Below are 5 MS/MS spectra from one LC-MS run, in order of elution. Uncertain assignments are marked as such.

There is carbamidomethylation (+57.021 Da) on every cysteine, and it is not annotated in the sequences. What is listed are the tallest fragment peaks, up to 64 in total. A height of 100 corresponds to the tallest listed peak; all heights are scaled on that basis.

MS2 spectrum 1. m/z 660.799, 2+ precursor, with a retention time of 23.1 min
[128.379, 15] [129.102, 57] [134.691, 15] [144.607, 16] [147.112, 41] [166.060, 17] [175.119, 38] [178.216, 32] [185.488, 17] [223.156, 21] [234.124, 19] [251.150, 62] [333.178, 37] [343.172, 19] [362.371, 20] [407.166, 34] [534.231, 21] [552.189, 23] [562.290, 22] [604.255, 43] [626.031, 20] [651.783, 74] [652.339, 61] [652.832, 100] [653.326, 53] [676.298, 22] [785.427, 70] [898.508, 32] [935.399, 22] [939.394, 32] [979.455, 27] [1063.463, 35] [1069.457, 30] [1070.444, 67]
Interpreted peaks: no assignments
Possible peptides: not identified
Precursor neutral mass: 1319.583 Da

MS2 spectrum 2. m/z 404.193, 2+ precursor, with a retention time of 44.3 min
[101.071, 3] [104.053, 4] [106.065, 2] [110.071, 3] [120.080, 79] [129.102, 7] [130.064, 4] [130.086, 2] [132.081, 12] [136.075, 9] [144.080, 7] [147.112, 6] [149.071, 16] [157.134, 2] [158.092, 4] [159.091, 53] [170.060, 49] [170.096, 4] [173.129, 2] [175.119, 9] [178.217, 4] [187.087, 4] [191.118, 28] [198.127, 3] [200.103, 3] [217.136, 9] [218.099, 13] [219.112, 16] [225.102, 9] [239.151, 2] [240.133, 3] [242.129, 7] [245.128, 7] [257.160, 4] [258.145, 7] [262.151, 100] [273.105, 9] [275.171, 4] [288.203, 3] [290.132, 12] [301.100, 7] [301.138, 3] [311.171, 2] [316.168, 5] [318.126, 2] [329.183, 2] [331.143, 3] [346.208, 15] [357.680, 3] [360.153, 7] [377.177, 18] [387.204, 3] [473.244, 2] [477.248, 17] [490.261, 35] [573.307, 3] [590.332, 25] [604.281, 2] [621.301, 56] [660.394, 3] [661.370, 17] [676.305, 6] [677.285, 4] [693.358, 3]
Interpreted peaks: no assignments
Possible peptides: no confident match
Precursor neutral mass: 806.371 Da

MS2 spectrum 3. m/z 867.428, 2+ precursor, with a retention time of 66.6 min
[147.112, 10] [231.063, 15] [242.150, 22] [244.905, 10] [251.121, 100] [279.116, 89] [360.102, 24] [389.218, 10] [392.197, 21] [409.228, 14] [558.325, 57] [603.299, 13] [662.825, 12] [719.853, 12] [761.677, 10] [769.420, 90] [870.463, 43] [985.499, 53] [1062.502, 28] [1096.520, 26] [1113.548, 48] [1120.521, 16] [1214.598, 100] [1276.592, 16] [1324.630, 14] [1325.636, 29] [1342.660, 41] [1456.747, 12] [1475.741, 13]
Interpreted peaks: no assignments
Possible peptides: none found
Precursor neutral mass: 1732.841 Da

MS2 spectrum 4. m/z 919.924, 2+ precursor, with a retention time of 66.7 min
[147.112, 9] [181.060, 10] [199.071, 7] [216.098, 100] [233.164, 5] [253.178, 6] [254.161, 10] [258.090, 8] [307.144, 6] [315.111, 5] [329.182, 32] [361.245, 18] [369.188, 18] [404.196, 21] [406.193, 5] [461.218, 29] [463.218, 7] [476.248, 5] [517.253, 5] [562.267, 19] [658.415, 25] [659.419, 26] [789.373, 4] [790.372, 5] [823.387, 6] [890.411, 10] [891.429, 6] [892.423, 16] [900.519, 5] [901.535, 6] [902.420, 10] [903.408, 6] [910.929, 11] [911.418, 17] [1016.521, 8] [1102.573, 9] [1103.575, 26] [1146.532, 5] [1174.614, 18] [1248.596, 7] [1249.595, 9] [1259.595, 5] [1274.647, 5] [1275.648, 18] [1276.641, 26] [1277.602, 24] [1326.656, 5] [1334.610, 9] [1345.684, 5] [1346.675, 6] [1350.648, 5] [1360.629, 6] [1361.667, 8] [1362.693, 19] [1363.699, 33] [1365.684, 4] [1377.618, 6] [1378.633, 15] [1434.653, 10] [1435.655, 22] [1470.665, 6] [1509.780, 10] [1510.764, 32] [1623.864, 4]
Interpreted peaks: y(1) (147.112), y(7)(2+) (461.218), y(4) (476.248), b(7) (790.372), y(7)-H2O (903.408), parent-H2O(2+) (910.929), parent-NH3(2+) (911.418), y(10) (1248.596), y(10) M+1 (1249.595), y(11) (1377.618)
Possible peptides:
* FVQSEAQQERCSQNK	likely, 70%
* none of these	unlikely, 30%
Precursor neutral mass: 1837.833 Da
Looks chimeric with: SQIFSTASDNQPTVTIK (2+, m/z 918.97): b(2) (216.098), b(3) (329.182), y(3) (361.245), y(6) (658.415), y(8) (900.519), y(10) (1102.573)

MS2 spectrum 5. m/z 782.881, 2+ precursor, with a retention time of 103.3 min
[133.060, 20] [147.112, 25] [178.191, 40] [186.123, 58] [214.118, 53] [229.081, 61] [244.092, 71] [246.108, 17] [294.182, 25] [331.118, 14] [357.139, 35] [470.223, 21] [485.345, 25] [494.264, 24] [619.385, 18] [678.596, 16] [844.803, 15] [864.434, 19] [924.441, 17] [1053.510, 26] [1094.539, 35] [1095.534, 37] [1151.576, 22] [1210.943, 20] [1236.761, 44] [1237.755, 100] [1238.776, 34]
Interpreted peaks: no assignments
Possible peptides: not identified
Precursor neutral mass: 1563.747 Da

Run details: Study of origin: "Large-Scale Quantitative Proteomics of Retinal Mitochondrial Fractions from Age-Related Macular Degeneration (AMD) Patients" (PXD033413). Sample organism: Homo sapiens. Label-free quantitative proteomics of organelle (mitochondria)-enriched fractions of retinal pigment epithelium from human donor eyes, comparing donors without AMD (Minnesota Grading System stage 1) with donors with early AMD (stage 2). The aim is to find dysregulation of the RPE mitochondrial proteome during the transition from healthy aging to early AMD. Conditions of this sample: material: retinal pigment epithelium, organelle-enriched fraction; clinical group: early AMD (Minnesota Grading System stage 2). Cleavage enzyme: trypsin. Source instrument: Orbitrap Fusion Lumos.